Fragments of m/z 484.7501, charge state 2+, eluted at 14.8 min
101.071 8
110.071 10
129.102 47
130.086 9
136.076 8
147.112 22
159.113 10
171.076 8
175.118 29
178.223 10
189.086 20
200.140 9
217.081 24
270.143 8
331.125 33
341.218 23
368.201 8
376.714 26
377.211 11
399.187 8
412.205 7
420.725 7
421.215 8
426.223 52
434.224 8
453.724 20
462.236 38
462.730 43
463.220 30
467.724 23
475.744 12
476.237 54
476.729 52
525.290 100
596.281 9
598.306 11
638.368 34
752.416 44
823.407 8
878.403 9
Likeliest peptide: TDNLVNHR [0.99]
Modified residues: none | Formula: C39H65N15O14 | Precursor mass error: +2.2 ppm | Explained intensity: 51% | Backbone bonds with an ion: 6 of 7 | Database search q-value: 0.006 | Measured neutral mass: 967.486 Da
Matched peaks:
110.07 → imm(H)
175.12 → y1
189.09 → a2
217.08 → b2
331.13 → b3
368.20 → y6-NH3²⁺
376.71 → y6²⁺
426.22 → y3
434.22 → y7²⁺
475.74 → prec-H2O²⁺
476.24 → prec-NH3²⁺
525.29 → y4
638.37 → y5
752.42 → y6

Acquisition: Sample conditions: run type: standard; material: synthetic tryptic peptide pool. The mass spectrometer used was Orbitrap Fusion ETD, with HCD as the fragmentation method. These are synthetic peptides, not a digest.